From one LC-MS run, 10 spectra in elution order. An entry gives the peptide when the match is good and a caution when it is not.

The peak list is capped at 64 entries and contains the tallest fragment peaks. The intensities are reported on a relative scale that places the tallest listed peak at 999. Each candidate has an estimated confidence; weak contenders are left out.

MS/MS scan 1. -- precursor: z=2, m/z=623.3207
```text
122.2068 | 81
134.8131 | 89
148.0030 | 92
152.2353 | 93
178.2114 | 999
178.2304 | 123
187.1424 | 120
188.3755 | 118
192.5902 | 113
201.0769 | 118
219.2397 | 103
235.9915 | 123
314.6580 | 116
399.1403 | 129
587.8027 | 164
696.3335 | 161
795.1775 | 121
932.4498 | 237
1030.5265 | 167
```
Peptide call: AK[+114.0429]HVYSEAAR 0.90
Fragment assignments:
mz,ion
587.80,y9++
696.33,y6+
932.45,y8+

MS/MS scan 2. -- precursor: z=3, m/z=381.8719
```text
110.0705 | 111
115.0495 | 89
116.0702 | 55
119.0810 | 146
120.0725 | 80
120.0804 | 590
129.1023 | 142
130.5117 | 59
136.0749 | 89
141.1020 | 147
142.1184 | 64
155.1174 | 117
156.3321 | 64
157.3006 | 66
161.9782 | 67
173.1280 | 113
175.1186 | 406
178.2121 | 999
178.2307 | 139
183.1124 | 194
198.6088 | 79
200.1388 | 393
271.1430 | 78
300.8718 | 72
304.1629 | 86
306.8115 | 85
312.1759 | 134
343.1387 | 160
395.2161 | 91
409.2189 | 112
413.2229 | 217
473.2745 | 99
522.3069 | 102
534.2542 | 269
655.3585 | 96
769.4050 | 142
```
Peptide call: NIFNK[+114.0429]THR 0.99
Fragment assignments:
mz,ion
110.07,Imm-H
120.08,Imm-F
175.12,y1+
200.14,a2+
312.18,y2+
395.22,y3-H2O+
413.22,y3+
655.36,y4+
769.41,y5+

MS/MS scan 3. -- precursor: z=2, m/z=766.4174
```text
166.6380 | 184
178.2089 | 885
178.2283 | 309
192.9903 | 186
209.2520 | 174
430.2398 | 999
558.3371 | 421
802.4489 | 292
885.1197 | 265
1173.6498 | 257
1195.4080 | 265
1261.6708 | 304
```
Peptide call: TAVSEK[+114.0429]MLKPTGR 0.90
Fragment assignments:
mz,ion
430.24,y4+
558.34,y5+
802.45,y7+
1173.65,y9+

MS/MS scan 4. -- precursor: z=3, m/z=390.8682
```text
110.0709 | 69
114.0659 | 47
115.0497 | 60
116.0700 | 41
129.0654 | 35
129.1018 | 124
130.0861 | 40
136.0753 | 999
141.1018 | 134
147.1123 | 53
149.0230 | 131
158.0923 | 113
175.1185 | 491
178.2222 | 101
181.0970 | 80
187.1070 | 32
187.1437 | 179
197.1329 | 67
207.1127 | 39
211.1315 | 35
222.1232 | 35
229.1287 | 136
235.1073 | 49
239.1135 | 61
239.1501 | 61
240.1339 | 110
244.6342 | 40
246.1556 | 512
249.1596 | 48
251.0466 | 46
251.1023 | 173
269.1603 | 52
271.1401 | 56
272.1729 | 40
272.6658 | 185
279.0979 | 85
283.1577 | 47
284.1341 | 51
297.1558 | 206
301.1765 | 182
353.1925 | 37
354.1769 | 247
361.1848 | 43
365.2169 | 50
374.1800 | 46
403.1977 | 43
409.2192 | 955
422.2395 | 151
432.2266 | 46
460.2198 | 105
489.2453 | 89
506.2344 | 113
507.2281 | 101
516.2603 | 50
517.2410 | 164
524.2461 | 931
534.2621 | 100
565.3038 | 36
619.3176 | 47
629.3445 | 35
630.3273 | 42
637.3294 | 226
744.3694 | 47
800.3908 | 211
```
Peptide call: QK[+114.0429]YLDYAR 0.99
Fragment assignments:
mz,ion
136.08,Imm-Y
158.09,y1-NH3+
175.12,y1+
207.11,internal YA-CO
229.13,y2-NH3+
235.11,internal YA
246.16,y2+
251.10,internal DY-CO
279.10,internal DY
353.19,b2-H2O+
354.18,b2-NH3+
409.22,y3+
506.23,y4-H2O+
516.26,b3-H2O+
517.24,b3-NH3+
524.25,y4+
534.26,b3+
619.32,y5-H2O+
629.34,b4-H2O+
630.33,b4-NH3+
637.33,y5+
744.37,b5-H2O+
800.39,y6+

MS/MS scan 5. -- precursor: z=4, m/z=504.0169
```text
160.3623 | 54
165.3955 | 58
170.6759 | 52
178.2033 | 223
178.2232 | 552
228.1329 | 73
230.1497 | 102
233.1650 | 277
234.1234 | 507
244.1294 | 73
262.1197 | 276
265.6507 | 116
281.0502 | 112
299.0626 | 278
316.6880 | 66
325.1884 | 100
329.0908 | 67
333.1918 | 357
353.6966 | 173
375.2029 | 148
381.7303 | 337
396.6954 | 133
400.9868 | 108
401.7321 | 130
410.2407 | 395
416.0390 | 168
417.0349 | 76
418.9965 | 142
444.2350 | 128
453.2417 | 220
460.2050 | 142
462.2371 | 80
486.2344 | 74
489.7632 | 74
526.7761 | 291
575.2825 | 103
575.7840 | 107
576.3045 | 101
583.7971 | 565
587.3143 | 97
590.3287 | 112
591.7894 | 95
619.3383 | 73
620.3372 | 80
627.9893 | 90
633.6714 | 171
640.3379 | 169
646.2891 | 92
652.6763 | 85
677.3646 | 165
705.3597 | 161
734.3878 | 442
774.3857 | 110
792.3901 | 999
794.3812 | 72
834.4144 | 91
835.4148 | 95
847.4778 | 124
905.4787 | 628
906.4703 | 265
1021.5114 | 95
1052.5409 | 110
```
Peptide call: TKK[+114.0429]DFINFISDKEWK 0.80 / TK[+114.0429]KDFINFISDKEWK 0.20
The fragments leave the site open.
Fragment assignments, taking the likeliest candidate:
mz,ion
228.13,b3-NH3++
230.15,b2+
234.12,internal NF-CO
244.13,internal DK
262.12,internal NF
333.19,y2+
375.20,internal FIN
396.70,y6++
444.24,y7-H2O++
453.24,y7++
460.21,internal SDKE
462.24,y3+
526.78,y8++
575.28,y9-NH3++
575.78,y9-NH3++ iso1
583.80,y9++
587.31,b4+
590.33,y4+
640.34,y10++
705.36,y5+
734.39,b5+
774.39,y6-H2O+
792.39,y6+
847.48,b6+
905.48,y7+
1052.54,y8+

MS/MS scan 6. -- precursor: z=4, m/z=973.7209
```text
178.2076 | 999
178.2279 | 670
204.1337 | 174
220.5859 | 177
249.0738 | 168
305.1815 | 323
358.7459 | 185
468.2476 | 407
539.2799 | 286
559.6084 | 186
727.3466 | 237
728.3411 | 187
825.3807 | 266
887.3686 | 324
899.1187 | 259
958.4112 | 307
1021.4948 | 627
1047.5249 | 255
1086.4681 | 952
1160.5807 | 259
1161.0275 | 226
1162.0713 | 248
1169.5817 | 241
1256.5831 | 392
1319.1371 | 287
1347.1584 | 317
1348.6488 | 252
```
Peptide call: ISSDLDGHPVPK[+114.0429]QAFTDVATGSLGQGLGAAC[+57.0215]GMAYTGK 0.90
Fragment assignments:
mz,ion
204.13,y2+
305.18,y3+
468.25,y4+
539.28,y5+
727.35,y7+
825.38,b8+
887.37,y8+
958.41,y9+
1021.49,b10+
1086.47,y11+
1160.58,b22-H2O++
1169.58,b22++
1256.58,y13+
1347.16,b26++

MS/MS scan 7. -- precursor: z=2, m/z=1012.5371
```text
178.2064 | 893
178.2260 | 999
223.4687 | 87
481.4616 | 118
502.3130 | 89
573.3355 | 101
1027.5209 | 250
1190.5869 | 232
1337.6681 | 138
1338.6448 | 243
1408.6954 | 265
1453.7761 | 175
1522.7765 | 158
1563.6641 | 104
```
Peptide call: IFK[+114.0429]LAFYPNQDGDILR 0.90
Fragment assignments:
mz,ion
573.34,y5+
1027.52,y9+
1190.59,y10+
1337.67,y11+
1408.70,y12+

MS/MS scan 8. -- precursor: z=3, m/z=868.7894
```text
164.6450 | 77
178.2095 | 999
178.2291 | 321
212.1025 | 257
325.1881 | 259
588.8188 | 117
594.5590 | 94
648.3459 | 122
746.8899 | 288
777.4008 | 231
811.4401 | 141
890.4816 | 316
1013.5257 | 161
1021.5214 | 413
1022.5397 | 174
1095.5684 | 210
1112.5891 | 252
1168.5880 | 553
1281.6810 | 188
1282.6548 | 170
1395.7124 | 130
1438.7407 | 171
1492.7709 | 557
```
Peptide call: QNVNK[+114.0429]LMAVPNLFMLETVDSVK 0.90
Fragment assignments:
mz,ion
212.10,internal PN
325.19,internal PNL
746.89,y13++
777.40,y7+
811.44,b6+
890.48,y8+
1013.53,b8+
1021.52,y9+
1095.57,b9-NH3+
1112.59,b9+
1168.59,y10+
1281.68,y11+
1395.71,y12+
1492.77,y13+

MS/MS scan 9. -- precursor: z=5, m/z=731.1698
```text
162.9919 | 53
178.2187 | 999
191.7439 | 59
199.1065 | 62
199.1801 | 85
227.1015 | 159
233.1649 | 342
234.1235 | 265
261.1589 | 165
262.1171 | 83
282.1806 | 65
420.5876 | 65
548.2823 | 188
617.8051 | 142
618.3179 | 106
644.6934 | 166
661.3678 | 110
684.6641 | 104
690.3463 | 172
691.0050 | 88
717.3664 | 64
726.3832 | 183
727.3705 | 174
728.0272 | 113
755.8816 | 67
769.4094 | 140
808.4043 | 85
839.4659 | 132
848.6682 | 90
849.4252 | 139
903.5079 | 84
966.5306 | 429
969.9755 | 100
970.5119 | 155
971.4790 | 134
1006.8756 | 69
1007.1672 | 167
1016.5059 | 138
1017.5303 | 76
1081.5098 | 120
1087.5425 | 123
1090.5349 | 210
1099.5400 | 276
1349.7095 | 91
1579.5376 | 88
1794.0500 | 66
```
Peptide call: FLPEFPSC[+57.0215]SLLK[+114.0429]ELHVGENQIEMLEAEHLK 0.60
Fragment assignments:
mz,ion
233.16,a2+
261.16,b2+
690.35,b17+++
726.38,y6+
839.47,y7+
970.51,y8+
1090.53,b18-H2O++
1099.54,y9+

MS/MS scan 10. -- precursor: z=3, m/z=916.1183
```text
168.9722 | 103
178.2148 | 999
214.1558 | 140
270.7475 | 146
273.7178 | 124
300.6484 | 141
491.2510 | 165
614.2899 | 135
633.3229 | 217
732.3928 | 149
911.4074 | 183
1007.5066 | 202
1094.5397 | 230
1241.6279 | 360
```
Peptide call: QLEFSEPDFVAK[+114.0429]FYQAVAATAGKD 0.60
Fragment assignments:
mz,ion
214.16,a2+
491.25,y5+
633.32,y7+
732.39,y8+
1094.54,y11+
1241.63,y12+

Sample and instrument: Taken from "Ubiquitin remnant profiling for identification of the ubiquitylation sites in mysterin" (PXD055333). The biological source of the sample is Homo sapiens. Sample details: strain: HEK293T; material: cells; genotype: mysterin RING finger mutant (H4014N) overexpression; extract: K-ε-GG ubiquitin remnant peptide enrichment. Protease: trypsin. Spectra were recorded on Orbitrap Fusion Lumos using HCD fragmentation.